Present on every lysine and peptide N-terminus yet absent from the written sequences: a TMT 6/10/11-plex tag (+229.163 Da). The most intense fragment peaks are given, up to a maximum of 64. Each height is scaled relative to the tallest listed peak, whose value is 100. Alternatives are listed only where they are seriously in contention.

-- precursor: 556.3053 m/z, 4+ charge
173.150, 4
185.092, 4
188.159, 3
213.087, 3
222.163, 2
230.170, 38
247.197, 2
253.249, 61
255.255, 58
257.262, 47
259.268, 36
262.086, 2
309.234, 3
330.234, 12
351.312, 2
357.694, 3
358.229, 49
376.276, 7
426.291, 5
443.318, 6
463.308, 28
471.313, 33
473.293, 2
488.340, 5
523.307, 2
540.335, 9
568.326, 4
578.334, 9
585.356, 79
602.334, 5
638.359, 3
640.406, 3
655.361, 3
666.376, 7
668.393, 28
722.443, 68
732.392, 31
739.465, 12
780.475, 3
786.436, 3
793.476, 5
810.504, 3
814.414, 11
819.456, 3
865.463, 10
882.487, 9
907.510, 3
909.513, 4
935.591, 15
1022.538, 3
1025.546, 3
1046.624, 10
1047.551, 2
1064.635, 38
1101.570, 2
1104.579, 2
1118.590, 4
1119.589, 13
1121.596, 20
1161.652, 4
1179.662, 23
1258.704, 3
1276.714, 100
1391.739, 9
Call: QLNM[Oxidation]VDPDEKDSK
Chance of being right: 0.99
Theoretical neutral mass: 2221.1869 Da | Order not shown by the fragments: none
Fragment annotation:
173.150, 4 unknown
185.092, 4 internal DP-CO
188.159, 3 unknown
213.087, 3 internal DP
222.163, 2 unknown
230.170, 38 tag ion
247.197, 2 unknown
253.249, 61 unknown
255.255, 58 unknown
257.262, 47 unknown
259.268, 36 unknown
262.086, 2 internal NM[Oxidation]
309.234, 3 unknown
330.234, 12 a1
351.312, 2 unknown
357.694, 3 unknown
358.229, 49 b1
376.276, 7 y1
426.291, 5 unknown
443.318, 6 a2
463.308, 28 y2
471.313, 33 b2
473.293, 2 internal KD
488.340, 5 unknown
523.307, 2 unknown
540.335, 9 unknown
568.326, 4 b3-NH3
578.334, 9 y3
585.356, 79 b3
602.334, 5 internal DEK
638.359, 3 unknown
640.406, 3 unknown
655.361, 3 unknown
666.376, 7 unknown
668.393, 28 b4-CH4SO
722.443, 68 unknown
732.392, 31 b4
739.465, 12 unknown
780.475, 3 unknown
786.436, 3 unknown
793.476, 5 unknown
810.504, 3 unknown
814.414, 11 internal PDEKD
819.456, 3 unknown
865.463, 10 unknown
882.487, 9 b6-CH4SO
907.510, 3 unknown
909.513, 4 unknown
935.591, 15 y4
1022.538, 3 unknown
1025.546, 3 unknown
1046.624, 10 y5-H2O
1047.551, 2 unknown
1064.635, 38 y5
1101.570, 2 unknown
1104.579, 2 unknown
1118.590, 4 unknown
1119.589, 13 unknown
1121.596, 20 unknown
1161.652, 4 y6-H2O
1179.662, 23 y6
1258.704, 3 y7-H2O
1276.714, 100 y7
1391.739, 9 y8

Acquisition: The biological source of the sample is Lathyrus oleraceus subsp. oleraceus. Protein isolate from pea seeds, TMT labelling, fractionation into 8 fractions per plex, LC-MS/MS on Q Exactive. Sample conditions: material: seed protein isolate. Digestion protease: trypsin. MS/MS acquired on Q Exactive.